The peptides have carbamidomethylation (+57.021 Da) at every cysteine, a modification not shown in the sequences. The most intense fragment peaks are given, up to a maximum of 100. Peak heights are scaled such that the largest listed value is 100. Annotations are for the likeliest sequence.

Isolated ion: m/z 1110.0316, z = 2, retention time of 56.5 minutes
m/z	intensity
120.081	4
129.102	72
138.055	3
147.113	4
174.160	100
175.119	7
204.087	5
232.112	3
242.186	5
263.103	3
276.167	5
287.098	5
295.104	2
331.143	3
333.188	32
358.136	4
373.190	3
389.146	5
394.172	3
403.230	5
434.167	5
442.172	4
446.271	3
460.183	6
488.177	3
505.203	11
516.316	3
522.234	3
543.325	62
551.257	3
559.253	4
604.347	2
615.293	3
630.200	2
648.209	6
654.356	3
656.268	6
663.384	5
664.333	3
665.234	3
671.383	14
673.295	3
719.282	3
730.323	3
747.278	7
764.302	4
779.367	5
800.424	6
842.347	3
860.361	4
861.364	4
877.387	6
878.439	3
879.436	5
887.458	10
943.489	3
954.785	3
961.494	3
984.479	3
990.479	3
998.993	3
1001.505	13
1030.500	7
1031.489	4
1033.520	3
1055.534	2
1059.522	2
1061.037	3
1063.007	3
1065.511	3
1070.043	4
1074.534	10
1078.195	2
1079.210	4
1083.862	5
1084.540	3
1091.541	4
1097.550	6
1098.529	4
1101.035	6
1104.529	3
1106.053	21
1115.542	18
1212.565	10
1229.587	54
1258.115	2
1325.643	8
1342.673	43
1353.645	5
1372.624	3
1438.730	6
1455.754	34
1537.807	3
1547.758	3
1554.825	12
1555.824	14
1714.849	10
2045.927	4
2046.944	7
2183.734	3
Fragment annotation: 543.325 y(5), 1229.587 y(11), 1342.673 y(12), 1455.754 y(13), 333.188 y(3), 1115.542 y(10), 1555.824 y(14) M+1, 671.383 y(6), 1001.505 y(9), 1554.825 y(14), 505.203 b(5), 1714.849 y(15), 887.458 y(8), 1212.565 y(11)-17, 1325.643 y(12)-17, 747.278 b(7)-17, 175.119 y(1), 648.209 b(6)-17, 877.387 b(8), 1438.730 y(13)-17, 800.424 y(7), 434.167 b(4), 287.098 internal DGN, 276.167 y(2), 358.136 internal DGNA, 764.302 b(7), 861.364 b(8)-17 M+1, 860.361 b(8)-17, 120.081 imm(F), 373.190 internal CVL, 331.143 internal ACV, 665.234 b(6), 615.293 y(11)^2, 1537.807 y(14)-17, 990.479 b(9), 263.103 b(2), 446.271 y(4), 984.479 y(9)-17, 488.177 b(5)-17, 654.356 y(6)-17
Peptide candidates:
- FDGNACVLLNNNSEQPIGTR (prob. 50%)
- FDGNACVILNNNSEQPIGTR (prob. 50%)
Observed mass: 2218.049 Da

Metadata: The peptides come from proteins digested with trypsin. Mass spectrometer: Q Exactive HF.